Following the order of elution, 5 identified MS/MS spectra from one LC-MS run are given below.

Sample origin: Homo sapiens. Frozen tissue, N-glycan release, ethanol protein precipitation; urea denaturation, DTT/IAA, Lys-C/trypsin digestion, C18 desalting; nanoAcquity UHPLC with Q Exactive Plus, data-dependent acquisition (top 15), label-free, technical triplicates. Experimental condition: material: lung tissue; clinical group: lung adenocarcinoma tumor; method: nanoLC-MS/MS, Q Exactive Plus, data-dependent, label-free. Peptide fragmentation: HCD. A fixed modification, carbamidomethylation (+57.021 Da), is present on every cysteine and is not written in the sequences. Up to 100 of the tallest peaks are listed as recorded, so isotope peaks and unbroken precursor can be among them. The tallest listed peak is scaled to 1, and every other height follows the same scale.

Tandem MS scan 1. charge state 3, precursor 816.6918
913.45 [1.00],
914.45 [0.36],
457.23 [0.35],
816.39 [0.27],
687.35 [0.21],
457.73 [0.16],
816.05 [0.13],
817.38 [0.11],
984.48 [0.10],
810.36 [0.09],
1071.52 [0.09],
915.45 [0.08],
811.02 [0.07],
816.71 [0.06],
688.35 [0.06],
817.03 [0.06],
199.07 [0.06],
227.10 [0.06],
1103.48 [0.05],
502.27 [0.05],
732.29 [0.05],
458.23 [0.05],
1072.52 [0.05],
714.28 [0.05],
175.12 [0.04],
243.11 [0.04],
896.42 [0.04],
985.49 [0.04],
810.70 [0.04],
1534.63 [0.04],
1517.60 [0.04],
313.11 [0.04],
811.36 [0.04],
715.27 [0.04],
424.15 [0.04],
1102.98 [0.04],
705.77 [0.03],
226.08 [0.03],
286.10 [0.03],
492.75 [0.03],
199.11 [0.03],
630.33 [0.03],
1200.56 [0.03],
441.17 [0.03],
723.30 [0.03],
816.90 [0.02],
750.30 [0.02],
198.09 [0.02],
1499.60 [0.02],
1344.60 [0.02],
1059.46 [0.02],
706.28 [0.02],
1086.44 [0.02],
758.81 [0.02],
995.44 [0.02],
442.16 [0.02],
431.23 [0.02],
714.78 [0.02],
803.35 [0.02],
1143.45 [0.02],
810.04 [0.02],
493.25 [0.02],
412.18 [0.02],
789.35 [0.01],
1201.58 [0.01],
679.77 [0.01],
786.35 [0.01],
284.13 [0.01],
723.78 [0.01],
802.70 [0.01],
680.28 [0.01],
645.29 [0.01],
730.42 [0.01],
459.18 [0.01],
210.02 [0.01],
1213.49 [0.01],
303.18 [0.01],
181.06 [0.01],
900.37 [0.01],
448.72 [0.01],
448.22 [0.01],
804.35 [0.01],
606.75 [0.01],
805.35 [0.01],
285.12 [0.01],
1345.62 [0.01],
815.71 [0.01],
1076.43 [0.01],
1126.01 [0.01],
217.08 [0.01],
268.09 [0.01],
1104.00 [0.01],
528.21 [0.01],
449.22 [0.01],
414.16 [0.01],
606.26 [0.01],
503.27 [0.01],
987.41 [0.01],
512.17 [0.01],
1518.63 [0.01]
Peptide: QNSESGEKNEGSESAPEGQAQQR picked at isotope +1
Conf.: 0.90
Calculated mass: 2446.0593 Da
Share of listed intensity explained: 74%
Species: Homo sapiens
Neutral mass: 2447.054 Da (M+1 peak)
Identified fragments:
ion	m/z
y8+	913.45
y8+ isotope	914.45
y8++	457.23
y6+	687.35
y8++ isotope	457.73
y9+	984.48
p-H2O+++	810.36
y10+	1071.52
y8+ 2nd isotope	915.45
y6+ isotope	688.35
int SE-H2O	199.07
int PE	227.10
y21++ isotope	1103.48
y4+	502.27
b7+	732.29
y8++ 2nd isotope	458.23
y10+ isotope	1072.52
b7-H2O+	714.28
y1+	175.12
b2+	243.11
y8-NH3+	896.42
y9+ isotope	985.49
p-H2O+++ isotope	810.70
b15+	1534.63
b15-NH3+	1517.60
b3-NH3+	313.11
y21++	1102.98
b2-NH3+	226.08
y9++	492.75
int PE-CO	199.11
y5+	630.33
y11+	1200.56
b4-H2O+	441.17
b14-H2O++	723.30
y13+	1344.60
y20++	1059.46
b10-NH3+	1086.44
b15-H2O++	758.81
b4-NH3+	442.16
y3+	431.23
b11-NH3+	1143.45
y9++ isotope	493.25
int PEGQ	412.18
y11+ isotope	1201.58
b13-H2O++	679.77
int PEG	284.13
b14-NH3++	723.78
b13-H2O++ isotope	680.28
b4+	459.18
y2+	303.18
b18-H2O++	900.37
y8-NH3++	448.72
y8-H2O++	448.22
int SE	217.08
b5-H2O+	528.21
y8-NH3++ isotope	449.22
y4+ isotope	503.27

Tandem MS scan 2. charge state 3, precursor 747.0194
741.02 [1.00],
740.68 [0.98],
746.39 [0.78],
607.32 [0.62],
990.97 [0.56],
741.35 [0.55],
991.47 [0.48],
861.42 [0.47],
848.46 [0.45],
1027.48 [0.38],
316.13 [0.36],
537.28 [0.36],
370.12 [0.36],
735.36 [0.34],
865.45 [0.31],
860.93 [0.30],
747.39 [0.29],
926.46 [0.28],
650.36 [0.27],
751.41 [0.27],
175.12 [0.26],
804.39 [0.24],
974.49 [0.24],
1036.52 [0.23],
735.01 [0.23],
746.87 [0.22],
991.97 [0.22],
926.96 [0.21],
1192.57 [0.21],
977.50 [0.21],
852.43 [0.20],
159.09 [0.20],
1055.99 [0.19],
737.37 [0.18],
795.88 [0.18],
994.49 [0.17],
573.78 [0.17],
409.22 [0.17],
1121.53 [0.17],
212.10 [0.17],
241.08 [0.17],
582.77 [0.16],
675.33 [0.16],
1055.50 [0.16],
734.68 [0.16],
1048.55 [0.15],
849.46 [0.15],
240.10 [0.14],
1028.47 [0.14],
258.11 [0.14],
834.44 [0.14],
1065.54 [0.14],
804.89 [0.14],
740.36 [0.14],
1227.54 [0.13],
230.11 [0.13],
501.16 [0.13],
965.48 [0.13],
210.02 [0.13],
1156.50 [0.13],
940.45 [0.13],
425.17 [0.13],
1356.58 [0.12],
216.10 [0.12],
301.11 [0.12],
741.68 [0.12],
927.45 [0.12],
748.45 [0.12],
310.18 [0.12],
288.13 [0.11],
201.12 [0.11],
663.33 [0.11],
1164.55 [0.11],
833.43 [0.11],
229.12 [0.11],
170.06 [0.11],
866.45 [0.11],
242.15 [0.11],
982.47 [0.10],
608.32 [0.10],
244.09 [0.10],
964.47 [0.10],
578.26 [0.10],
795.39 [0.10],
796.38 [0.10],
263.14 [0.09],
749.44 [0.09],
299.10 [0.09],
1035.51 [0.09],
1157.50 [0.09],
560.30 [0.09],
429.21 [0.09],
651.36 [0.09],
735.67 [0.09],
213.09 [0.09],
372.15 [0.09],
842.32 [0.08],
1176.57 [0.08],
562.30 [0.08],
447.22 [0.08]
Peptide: QEEMLQREEAENTLQSFR picked at isotope +1
Conf.: 0.90
Calculated mass: 2237.0383 Da
Share of listed intensity explained: 50%
Species: Homo sapiens
Neutral mass: 2238.036 Da (M+1 peak)
Identified fragments:
ion	m/z
p-H2O+++ isotope	741.02
p-H2O+++	740.68
y16++	990.97
p-H2O+++ 2nd isotope	741.35
y16++ isotope	991.47
y4+	537.28
b3-NH3+	370.12
y7+	865.45
y14++	860.93
y15++	926.46
y5+	650.36
y6+	751.41
y1+	175.12
y13++	804.39
y16++ 2nd isotope	991.97
y15++ isotope	926.96
y14-NH3++	852.43
y17++ isotope	1055.99
y13-NH3++	795.88
y8+	994.49
y3+	409.22
b2-NH3+	241.08
y17++	1055.50
b2-H2O+	240.10
b2+	258.11
y9+	1065.54
y13++ isotope	804.89
y12++	740.36
b10-NH3+	1227.54
a2+	230.11
b4-NH3+	501.16
b9-NH3+	1156.50
b11-NH3+	1356.58
y15++ 2nd isotope	927.45
y7+ isotope	866.45
int LQ	242.15
y16-NH3++	982.47
int EN	244.09
b9-H2O++	578.26
y13-H2O++	795.39
y13-NH3++ isotope	796.38
b9-NH3+ isotope	1157.50
y5+ isotope	651.36
y10-H2O+	1176.57

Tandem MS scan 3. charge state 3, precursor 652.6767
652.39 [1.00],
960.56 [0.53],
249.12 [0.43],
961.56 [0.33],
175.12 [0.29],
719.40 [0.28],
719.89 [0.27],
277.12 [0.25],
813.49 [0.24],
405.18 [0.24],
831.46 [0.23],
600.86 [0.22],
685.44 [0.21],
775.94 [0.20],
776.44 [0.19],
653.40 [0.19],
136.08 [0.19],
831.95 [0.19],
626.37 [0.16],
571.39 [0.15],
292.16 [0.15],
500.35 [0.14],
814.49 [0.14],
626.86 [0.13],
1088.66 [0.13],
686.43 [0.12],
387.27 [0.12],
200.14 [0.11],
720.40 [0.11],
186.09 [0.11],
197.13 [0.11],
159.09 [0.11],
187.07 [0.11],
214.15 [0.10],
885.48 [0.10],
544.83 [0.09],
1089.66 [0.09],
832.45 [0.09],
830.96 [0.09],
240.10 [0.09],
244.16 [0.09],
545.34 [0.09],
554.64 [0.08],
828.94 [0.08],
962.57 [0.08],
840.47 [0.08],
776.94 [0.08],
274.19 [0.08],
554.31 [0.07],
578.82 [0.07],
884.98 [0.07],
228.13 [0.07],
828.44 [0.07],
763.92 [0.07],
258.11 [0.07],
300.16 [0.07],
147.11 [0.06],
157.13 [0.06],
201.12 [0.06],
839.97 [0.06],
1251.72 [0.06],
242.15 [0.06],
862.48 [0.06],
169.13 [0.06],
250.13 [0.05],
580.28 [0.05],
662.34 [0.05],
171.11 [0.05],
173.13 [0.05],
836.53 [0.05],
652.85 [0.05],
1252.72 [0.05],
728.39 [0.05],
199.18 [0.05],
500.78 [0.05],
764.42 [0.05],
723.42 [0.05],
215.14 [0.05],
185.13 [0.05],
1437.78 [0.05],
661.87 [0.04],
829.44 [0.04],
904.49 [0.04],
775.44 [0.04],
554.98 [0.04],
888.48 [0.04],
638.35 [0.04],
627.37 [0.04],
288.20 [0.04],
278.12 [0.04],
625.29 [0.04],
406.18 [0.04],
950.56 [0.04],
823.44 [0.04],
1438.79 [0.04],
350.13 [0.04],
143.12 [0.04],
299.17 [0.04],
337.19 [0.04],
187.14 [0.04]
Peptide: FEQLGEYKFQNALLVR picked at isotope +1
Conf.: 0.90
Calculated mass: 1954.0312 Da
Share of listed intensity explained: 64%
Species: Homo sapiens
Neutral mass: 1955.008 Da (M+1 peak)
Identified fragments:
ion	m/z
y8+	960.56
a2+	249.12
y8+ isotope	961.56
y1+	175.12
y12++	719.40
y12++ isotope	719.89
b2+	277.12
y7+	813.49
b3+	405.18
y14-NH3++	831.46
y6+	685.44
y13++	775.94
y13++ isotope	776.44
Imm-Y	136.08
y14-NH3++ isotope	831.95
y10++	626.37
y5+	571.39
int YK	292.16
y4+	500.35
y7+ isotope	814.49
y9+	1088.66
y3+	387.27
y12++ 2nd isotope	720.40
int NA	186.09
int GE	187.07
int QL-CO	214.15
y9++	544.83
y9+ isotope	1089.66
y14-NH3++ 2nd isotope	832.45
y14-H2O++	830.96
int EQ-H2O	240.10
y9++ isotope	545.34
y8+ 2nd isotope	962.57
y14++ isotope	840.47
y13++ 2nd isotope	776.94
y2+	274.19
int EQ	258.11
int LGE	300.16
int AL-CO	157.13
y14++	839.97
y10+	1251.72
int QL	242.15
a2+ isotope	250.13
int LG	171.11
y10+ isotope	1252.72
int AL	185.13
y12+	1437.78
y15++	904.49
b2+ isotope	278.12
b3+ isotope	406.18
y12+ isotope	1438.79
int GEY	350.13
int LG-CO	143.12
int QLG	299.17

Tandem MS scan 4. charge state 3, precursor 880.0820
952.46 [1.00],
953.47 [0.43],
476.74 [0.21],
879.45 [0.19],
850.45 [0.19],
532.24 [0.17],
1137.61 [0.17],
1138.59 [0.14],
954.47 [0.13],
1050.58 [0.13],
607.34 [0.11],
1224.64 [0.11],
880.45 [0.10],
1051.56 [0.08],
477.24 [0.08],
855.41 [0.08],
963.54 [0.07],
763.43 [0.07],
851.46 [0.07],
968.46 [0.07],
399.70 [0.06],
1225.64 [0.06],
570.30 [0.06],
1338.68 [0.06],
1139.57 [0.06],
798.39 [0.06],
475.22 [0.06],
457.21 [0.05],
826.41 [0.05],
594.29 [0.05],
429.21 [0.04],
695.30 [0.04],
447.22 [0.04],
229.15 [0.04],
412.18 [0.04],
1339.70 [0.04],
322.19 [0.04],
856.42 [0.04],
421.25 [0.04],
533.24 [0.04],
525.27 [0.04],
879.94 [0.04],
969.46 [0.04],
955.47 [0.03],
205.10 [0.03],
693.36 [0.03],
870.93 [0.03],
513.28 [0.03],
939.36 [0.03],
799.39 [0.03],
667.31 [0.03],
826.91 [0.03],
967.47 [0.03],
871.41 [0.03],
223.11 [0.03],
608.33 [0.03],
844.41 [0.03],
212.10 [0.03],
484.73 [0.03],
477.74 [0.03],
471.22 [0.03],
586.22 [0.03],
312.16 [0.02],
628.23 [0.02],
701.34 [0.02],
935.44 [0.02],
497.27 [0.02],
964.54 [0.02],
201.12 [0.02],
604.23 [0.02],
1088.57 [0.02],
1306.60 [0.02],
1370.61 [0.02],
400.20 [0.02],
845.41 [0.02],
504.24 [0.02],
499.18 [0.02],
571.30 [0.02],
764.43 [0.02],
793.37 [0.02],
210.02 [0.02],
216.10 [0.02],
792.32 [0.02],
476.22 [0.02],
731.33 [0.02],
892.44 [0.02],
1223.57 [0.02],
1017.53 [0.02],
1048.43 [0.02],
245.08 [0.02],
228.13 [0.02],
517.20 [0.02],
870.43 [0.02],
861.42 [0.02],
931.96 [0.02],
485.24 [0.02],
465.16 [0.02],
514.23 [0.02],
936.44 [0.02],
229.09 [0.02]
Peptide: Q[Deamidated]LSYGYDEKSTGGISVPGPMGPSGPR
Conf.: 0.85
Calculated mass: 2637.2381 Da
Share of listed intensity explained: 48%
Species: Homo sapiens
Neutral mass: 2637.224 Da
Identified fragments:
ion	m/z
y10+	952.46
y10+ isotope	953.47
y10++	476.74
b5-H2O+	532.24
y10+ 2nd isotope	954.47
y10++ isotope	477.24
y9+	855.41
y8++	399.70
y6+	570.30
y8+	798.39
b4-H2O+	475.22
b6-H2O+	695.30
y9+ isotope	856.42
b5-H2O+ isotope	533.24
y10+ 3rd isotope	955.47
y5+	513.28
b8-H2O+	939.36
y8+ isotope	799.39
y10++ 2nd isotope	477.74
b3-H2O+	312.16
y7+	701.34
y10-NH3+	935.44
int LS	201.12
y8++ isotope	400.20
int YGYD	499.18
int TGG	216.10
b4-H2O+ isotope	476.22
b25-H2O++	1223.57
int DE	245.08
int GGI	228.13
int GYDE	465.16
y10-NH3+ isotope	936.44

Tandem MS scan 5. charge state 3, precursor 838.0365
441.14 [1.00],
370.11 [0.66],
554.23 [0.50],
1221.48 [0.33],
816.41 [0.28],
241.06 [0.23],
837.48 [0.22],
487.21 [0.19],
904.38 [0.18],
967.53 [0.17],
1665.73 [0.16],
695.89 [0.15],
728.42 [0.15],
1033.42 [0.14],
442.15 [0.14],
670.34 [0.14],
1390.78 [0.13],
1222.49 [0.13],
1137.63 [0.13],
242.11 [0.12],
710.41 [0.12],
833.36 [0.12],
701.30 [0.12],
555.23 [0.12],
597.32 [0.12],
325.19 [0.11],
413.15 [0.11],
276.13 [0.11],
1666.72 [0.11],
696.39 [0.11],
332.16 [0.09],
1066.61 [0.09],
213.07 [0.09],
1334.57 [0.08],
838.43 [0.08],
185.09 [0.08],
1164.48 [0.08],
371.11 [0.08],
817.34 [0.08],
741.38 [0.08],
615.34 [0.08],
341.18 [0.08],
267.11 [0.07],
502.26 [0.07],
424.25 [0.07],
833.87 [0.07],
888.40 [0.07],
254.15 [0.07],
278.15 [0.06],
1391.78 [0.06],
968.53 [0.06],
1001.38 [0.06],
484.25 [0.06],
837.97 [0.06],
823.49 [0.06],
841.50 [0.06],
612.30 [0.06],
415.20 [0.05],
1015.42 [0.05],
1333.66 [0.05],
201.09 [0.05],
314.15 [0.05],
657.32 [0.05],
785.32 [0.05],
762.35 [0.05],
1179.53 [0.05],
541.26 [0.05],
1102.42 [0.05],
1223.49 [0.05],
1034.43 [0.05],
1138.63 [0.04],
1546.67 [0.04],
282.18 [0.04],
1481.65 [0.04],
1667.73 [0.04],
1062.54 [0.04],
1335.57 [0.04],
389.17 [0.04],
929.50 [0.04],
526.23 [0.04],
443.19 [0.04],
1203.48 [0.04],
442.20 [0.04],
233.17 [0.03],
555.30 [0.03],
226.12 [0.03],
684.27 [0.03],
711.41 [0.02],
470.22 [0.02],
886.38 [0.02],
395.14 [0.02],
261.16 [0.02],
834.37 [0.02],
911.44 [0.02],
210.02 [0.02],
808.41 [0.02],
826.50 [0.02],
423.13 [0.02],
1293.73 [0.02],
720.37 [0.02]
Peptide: CPEALFQPSFLGMESCGIHETT picked at isotope +1
Conf.: 0.90
Calculated mass: 2510.0916 Da
Share of listed intensity explained: 22%
Neutral mass: 2511.088 Da (M+1 peak)
Identified fragments:
ion	m/z
y11+	1221.48
y4+	487.21
y8+	904.38
y15+	1665.73
y9+	1033.42
y11+ isotope	1222.49
y15++	833.36
y15+ isotope	1666.72
y12+	1334.57
y10+	1164.48
y7+	817.34
y15++ isotope	833.87
y16-H2O++	888.40
y9-H2O+	1015.42
y6+	657.32
y11+ 2nd isotope	1223.49
y9+ isotope	1034.43
y13+	1481.65
y15+ 2nd isotope	1667.73
y12+ isotope	1335.57
y11-H2O+	1203.48
y8-H2O+	886.38
y15++ 2nd isotope	834.37